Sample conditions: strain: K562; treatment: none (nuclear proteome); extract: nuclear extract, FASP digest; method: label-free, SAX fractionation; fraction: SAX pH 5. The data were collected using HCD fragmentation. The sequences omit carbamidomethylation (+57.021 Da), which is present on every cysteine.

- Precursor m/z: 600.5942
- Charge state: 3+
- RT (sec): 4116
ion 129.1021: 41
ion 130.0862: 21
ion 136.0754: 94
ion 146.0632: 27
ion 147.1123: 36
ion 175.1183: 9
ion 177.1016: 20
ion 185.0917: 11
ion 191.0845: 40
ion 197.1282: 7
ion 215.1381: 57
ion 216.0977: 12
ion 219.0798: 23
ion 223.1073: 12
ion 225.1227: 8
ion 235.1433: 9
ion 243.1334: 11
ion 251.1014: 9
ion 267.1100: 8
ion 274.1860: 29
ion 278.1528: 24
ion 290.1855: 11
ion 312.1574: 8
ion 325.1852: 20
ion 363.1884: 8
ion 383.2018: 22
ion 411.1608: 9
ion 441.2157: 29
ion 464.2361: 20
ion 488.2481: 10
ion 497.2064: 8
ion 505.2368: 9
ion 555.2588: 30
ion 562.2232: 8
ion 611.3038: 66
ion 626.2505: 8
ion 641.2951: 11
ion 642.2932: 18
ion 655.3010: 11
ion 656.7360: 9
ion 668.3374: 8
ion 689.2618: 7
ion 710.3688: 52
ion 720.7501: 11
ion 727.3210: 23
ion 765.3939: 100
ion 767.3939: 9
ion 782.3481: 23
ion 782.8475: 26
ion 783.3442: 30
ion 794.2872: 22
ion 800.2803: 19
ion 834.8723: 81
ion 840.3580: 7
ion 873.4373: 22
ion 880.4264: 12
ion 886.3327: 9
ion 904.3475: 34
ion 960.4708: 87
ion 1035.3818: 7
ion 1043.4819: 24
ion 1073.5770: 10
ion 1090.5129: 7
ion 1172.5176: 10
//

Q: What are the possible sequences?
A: MSQSGHEYDPINYMK
Chance of being right: 0.99

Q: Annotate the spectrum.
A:
129.1021,y1-H2O
130.0862,y1-NH3
136.0754,Y immonium
147.1123,y1
191.0845,a2
216.0977,int. SQ
219.0798,b2
267.1100,int. HE
278.1528,y2
325.1852,int. PIN
383.2018,y6^2
411.1608,int. SGHE
441.2157,y3
488.2481,int. PINY
555.2588,y4
655.3010,y10^2
668.3374,y5
727.3210,y12^2
765.3939,y6
782.3481,y13-H2O^2
782.8475,y13-NH3^2
783.3442,y13-NH3^2 iso1
834.8723,y14^2
880.4264,y7
1035.3818,b9
1043.4819,y8
1172.5176,y9

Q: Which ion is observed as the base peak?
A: The peak at m/z 765.3939 is y6: the last 6 residues (PINYMK), charge 1+.

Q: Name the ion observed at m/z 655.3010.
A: The signal at m/z 655.3010 is annotated y10^2: the last 10 residues (HEYDPINYMK), charge 2+.

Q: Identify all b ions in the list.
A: b2 and b9.